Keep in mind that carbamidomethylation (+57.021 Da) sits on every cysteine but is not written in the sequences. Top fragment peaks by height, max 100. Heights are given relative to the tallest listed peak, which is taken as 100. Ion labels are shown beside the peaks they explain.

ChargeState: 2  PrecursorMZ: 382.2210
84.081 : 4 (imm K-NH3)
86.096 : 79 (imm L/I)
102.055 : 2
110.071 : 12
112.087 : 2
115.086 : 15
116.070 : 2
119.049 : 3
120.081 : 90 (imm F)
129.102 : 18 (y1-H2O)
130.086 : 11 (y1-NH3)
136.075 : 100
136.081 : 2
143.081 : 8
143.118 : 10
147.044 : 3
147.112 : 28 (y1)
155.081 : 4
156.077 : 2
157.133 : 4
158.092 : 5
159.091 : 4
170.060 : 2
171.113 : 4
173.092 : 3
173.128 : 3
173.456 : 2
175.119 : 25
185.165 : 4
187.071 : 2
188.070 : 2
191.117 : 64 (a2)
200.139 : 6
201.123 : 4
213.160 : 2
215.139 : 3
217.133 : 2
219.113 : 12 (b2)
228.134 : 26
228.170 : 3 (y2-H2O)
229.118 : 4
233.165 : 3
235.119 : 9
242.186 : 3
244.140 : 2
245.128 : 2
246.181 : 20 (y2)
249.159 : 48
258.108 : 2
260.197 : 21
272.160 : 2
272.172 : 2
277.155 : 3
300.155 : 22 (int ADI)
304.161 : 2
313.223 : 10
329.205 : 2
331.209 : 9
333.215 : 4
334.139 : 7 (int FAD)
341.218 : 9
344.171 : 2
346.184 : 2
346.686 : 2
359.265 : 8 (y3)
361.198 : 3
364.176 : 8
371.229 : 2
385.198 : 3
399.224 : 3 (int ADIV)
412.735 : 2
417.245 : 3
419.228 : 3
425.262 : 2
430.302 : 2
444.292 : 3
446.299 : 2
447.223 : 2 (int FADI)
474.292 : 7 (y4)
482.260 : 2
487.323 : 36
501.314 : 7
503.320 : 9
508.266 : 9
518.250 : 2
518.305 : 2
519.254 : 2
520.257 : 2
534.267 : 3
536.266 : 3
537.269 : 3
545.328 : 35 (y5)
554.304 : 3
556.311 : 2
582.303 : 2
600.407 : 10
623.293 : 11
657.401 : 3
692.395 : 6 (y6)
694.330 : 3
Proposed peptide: AFADIVK (99%)
Formula: C36H58N8O10 | Calculated monoisotopic mass: 762.4276 Da | Backbone bonds with an ion: 6 of 6 | Species: Escherichia coli | Neutral mass: 762.427 Da

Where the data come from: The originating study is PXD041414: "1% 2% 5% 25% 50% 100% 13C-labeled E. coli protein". Species: Escherichia coli. Proteins were cut into peptides with trypsin. The peptide ions were fragmented by HCD; the mass spectrometer was Orbitrap Fusion.